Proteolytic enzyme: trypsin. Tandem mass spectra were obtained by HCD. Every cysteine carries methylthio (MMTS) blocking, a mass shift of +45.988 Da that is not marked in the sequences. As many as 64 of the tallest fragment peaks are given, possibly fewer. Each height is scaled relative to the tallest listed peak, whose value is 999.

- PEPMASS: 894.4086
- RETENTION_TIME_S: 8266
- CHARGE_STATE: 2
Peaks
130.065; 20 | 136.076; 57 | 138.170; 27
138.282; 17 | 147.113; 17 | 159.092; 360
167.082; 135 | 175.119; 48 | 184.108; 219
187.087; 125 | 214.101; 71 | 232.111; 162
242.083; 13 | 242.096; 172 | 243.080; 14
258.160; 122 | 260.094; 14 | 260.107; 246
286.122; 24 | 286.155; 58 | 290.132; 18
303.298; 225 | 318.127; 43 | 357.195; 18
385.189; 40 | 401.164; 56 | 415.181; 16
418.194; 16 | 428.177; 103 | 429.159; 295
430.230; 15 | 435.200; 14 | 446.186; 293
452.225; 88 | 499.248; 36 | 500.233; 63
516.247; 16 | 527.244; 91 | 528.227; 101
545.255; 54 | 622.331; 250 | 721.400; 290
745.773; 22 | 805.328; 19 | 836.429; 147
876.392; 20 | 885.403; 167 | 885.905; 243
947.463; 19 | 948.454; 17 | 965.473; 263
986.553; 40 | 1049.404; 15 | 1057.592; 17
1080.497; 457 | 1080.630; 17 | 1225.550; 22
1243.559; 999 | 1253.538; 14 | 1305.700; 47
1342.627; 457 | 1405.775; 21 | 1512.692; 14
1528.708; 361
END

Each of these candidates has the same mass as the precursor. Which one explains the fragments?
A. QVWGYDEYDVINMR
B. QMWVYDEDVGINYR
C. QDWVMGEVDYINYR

B fits best. Count of matched b and y ions: 1 for A, 13 for B and 2 for C.

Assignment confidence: very strong
Fragment assignments:
y1+	175.119
y3+	452.225
y5+	622.331
y6+	721.400
y7+	836.429
y8+	965.473
y9+	1080.497
y10+	1243.559
y11+	1342.627
y12+	1528.708
b2+	260.107
b3+	446.186
b4+	545.255
y3-NH3+	435.200
y8-H2O+	947.463
y10-H2O+	1225.550
b2-H2O+	242.096
b2-NH3+	243.080
b3-H2O+	428.177
b3-NH3+	429.159
b4-H2O+	527.244
b4-NH3+	528.227
b6-H2O+	805.328
b8-H2O+	1049.404
a2+	232.111
a3+	418.194
parent-H2O++	885.403
int(WV-CO)	258.160
int(WV)	286.155
int(MW-CO)	290.132
int(MW)	318.127
Imm-Y	136.076
Imm-W	159.092
parent-H2O++ M+1	885.905